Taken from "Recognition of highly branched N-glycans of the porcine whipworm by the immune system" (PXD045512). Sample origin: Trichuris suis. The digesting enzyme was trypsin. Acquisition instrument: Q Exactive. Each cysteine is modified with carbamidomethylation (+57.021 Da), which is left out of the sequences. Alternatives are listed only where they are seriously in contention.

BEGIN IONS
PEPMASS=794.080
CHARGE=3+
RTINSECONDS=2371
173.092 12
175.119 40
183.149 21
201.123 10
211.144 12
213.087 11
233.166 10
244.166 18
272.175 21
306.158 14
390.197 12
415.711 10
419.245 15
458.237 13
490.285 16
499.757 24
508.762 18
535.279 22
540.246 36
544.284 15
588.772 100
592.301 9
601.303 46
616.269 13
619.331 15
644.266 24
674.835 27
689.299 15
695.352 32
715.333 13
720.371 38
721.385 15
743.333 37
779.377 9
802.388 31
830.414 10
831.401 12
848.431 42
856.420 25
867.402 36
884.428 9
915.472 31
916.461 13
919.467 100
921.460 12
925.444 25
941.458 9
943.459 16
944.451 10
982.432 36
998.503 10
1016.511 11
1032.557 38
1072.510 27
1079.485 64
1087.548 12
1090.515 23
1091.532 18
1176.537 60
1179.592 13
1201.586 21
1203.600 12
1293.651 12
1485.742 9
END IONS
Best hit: N[Deamidated]GLHHEILTANFLAQTEALMR (confidence 95%)
Modified residues: deamidation on N1 | Formula: C104H166N30O32S | Calculated monoisotopic mass: 2379.2005 Da | Intensity explained: 46% | Cleavages seen: 15 of 20 | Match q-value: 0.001 | Source protein: Glucose-6-phosphate isomerase (M513_06373, A0A085M671) | Residues: 568-588 | Protein's organism: Trichuris suis | Neutral mass: 2379.218 Da | Stretches of unproven order: N1-E6
Peaks accounted for: 173.092 (int. TA), 175.119 (y1), 306.158 (y2), 415.711 (y7-H2O 2+), 419.245 (y3), 458.237 (b8 2+), 490.285 (y4), 499.757 (b9-H2O 2+), 508.762 (b9 2+), 535.279 (b10-H2O 2+), 544.284 (b10 2+), 592.301 (b11-H2O 2+), 601.303 (b11 2+), 619.331 (y5), 674.835 (b12 2+), 689.299 (b6), 720.371 (y6), 802.388 (b7), 830.414 (y7-H2O), 831.401 (y7-NH3), 848.431 (y7), 915.472 (b8), 919.467 (y8), 998.503 (b9-H2O), 1016.511 (b9), 1032.557 (y9), 1087.548 (b10), 1201.586 (b11), 1293.651 (y11)